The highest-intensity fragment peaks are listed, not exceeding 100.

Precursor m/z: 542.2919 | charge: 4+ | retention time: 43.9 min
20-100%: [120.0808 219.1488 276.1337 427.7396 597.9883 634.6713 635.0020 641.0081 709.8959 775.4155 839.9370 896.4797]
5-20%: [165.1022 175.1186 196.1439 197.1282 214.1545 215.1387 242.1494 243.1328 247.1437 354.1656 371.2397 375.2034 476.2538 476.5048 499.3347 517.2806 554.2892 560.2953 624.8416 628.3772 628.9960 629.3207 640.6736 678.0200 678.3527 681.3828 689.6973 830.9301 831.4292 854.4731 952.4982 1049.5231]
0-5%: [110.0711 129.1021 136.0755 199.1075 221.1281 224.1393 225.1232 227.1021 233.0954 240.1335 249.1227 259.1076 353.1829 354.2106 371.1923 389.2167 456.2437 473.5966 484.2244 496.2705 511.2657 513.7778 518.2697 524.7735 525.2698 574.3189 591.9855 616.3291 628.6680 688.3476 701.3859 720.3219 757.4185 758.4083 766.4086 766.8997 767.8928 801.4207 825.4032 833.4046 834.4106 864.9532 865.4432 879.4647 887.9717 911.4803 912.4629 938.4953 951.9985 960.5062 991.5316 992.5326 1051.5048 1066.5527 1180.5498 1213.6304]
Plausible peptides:
1. VFQLEMGLTRHPEEKPVR [99%]
PTMs: none | Theoretical neutral mass: 2165.1415 Da | Precursor mass error: -1.4 ppm | Intensity explained: 70% | Bonds covered: 16 of 17 | From protein: Chondroitin sulfate N-acetylgalactosaminyltransferase 2 (CSGALNACT2, Q8N6G5) | Observed mass: 2165.138 Da | Residues whose order the peaks leave open: P16-V17
Peaks accounted for: 120.0808 -> Imm-F, 219.1488 -> a2, 839.9370 -> y14^2, 775.4155 -> y13^2, 709.8959 -> y12^2, 427.7396 -> y7^2, 896.4797 -> y15^2, 597.9883 -> y15^3, 276.1337 -> int. FQ, 641.0081 -> y16^3 iso1, 689.6973 -> y17^3, 247.1437 -> b2, 628.3772 -> y5, 214.1545 -> int. QL-28, 640.6736 -> y16^3, 854.4731 -> y7, 624.8416 -> y10^2, 371.2397 -> y3, 560.2953 -> y14^3, 517.2806 -> y13^3, 499.3347 -> y4, 197.1282 -> int. PV, 175.1186 -> y1, 831.4292 -> y14-17^2, 243.1328 -> int. LE, 215.1387 -> int. LT, 830.9301 -> y14-18^2, 952.4982 -> y16-17^2 iso1, 375.2034 -> b3, 242.1494 -> int. QL, 681.3828 -> y11^2, 757.4185 -> y6, 701.3859 -> y12-17^2, 371.1923 -> int. QLE, 766.8997 -> y13-17^2, 473.5966 -> y12^3, 225.1232 -> int. LE-18, 951.9985 -> y16-17^2, 227.1021 -> int. PE, 110.0711 -> Imm-H, 574.3189 -> y9^2, 887.9717 -> y15-17^2, 992.5326 -> y8 iso1, 199.1075 -> int. PE-28, 991.5316 -> y8, 389.2167 -> int. FQL, 766.4086 -> y13-18^2, 496.2705 -> y8^2, 353.1829 -> int. QLE-18, 354.2106 -> y3-17, 834.4106 -> b14^2, 960.5062 -> y16^2, 825.4032 -> b14-18^2, 616.3291 -> y10-17^2

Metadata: The biological source of the sample is Homo sapiens. Cleavage enzyme: trypsin. Fragment ions were generated by HCD.